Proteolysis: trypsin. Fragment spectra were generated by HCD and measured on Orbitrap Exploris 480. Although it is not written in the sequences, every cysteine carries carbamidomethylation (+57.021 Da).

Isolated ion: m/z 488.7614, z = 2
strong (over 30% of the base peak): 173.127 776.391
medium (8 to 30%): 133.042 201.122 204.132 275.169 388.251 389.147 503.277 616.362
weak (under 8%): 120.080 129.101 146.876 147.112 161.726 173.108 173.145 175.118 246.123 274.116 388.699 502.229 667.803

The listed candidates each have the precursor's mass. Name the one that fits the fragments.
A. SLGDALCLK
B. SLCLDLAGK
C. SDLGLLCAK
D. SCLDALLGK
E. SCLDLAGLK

The answer is B. The b and y ion matches total 4 for A, 9 for B, 1 for C, 3 for D and 3 for E.

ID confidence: 99%
Fragment ions: y1-18 129.10, Imm-C(cam) 133.04, y1 147.11, a2 173.13, b2 201.12, y2 204.13, y3 275.17, y4 388.25, y7^2 388.70, internal-CLD 389.15, internal-LCLD 502.23, y5 503.28, y6 616.36, y7 776.39